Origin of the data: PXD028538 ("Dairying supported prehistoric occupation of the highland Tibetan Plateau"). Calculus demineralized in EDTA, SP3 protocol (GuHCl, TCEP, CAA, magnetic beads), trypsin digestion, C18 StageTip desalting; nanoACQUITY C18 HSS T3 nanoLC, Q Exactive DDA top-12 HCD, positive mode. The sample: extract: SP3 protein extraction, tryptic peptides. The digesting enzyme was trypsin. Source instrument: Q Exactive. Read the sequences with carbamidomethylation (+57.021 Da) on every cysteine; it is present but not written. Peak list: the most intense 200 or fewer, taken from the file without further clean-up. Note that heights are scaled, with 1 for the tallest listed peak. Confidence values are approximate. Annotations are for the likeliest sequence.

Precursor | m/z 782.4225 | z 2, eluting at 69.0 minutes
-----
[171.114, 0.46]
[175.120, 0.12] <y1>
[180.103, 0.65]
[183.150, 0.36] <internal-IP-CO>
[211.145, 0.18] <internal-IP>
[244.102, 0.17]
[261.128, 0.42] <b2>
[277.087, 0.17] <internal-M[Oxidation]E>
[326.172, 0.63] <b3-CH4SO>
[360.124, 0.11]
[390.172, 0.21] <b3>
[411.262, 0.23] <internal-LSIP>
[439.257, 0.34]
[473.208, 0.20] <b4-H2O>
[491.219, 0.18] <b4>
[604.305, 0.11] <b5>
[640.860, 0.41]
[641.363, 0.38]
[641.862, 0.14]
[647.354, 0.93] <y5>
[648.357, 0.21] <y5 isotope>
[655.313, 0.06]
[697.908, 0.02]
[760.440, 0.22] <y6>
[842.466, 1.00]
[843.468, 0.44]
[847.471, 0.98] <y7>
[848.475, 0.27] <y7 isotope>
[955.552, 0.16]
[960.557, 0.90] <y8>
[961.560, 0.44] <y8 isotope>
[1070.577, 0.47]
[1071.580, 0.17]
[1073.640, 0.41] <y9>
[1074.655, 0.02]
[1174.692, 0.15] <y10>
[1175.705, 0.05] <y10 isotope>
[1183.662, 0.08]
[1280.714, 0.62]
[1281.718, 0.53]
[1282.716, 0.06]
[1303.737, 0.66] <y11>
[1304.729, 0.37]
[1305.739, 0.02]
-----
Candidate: IM[Oxidation]ETLLSIPEFVR
ID confidence: 90%
Other contenders: none found
Modified residues: oxidation on M2
Monoisotopic mass: 1562.8378 Da
Intensity explained: 54%
Measured neutral mass: 1562.830 Da